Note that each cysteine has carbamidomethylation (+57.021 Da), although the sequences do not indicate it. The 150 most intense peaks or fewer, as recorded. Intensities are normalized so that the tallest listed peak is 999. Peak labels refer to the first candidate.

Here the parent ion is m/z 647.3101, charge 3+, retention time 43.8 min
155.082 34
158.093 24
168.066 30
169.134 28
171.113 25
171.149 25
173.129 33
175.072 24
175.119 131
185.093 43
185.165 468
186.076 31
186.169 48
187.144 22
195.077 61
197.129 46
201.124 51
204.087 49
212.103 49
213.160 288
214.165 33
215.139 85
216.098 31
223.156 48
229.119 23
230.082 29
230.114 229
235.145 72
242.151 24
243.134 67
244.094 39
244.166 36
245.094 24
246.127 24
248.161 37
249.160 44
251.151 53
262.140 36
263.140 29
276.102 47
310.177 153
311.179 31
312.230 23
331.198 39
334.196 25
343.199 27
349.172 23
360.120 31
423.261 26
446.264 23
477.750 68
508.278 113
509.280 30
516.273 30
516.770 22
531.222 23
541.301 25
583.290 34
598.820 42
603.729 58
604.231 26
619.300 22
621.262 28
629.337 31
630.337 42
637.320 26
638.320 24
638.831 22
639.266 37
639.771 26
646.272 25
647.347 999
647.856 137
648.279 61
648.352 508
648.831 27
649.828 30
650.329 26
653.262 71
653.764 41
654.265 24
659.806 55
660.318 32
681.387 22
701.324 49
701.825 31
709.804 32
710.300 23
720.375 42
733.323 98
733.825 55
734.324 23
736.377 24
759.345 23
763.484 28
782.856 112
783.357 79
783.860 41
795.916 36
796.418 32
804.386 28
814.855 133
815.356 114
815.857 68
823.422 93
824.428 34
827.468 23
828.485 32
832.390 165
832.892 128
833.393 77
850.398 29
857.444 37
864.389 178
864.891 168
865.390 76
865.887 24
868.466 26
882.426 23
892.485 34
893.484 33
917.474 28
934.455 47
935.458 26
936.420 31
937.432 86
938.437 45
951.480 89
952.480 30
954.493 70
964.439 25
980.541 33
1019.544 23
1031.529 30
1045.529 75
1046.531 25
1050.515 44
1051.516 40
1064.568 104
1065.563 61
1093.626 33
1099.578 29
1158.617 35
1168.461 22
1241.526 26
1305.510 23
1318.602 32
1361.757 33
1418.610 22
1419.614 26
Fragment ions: a2 at 185.165, a2 M+1 at 186.169, b2 at 213.160, b2 M+1 at 214.165, y2 at 310.177, y2 M+1 at 311.179, b3 at 312.230, y3 at 423.261, y8++ at 516.273, y8++ M+1 at 516.770, y11++ at 659.806, y12-CH4SO++ at 701.324, y12-CH4SO++ M+1 at 701.825, y12++ at 733.323, y12++ M+1 at 733.825, y12++ M+2 at 734.324, b13++ at 759.345, y13-CH4SO++ at 782.856, y13-CH4SO++ M+1 at 783.357, y13-CH4SO++ M+2 at 783.860, y13++ at 814.855, y13++ M+1 at 815.356, y13++ M+2 at 815.857, y14-CH4SO++ at 832.390, y14-CH4SO++ M+1 at 832.892, y14-CH4SO++ M+2 at 833.393, y14++ at 864.389, y14++ M+1 at 864.891, y14++ M+2 at 865.390, y14++ M+3 at 865.887, y8 at 1031.529, y11 at 1318.602
Call: LVVYM[Oxidation]GDDERGEHIYK
Probability: 0.90
Modified residues: oxidation on M5; Precursor mass error: -3.1 ppm; Explained intensity: 31%; Cleavages seen: 7 of 15; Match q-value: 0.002; Stretches of unproven order: L1-V2, G6-D8, E9-H13, Y15-K16

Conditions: For digestion, trypsin was used. Instrument: Orbitrap Exploris 480, HCD.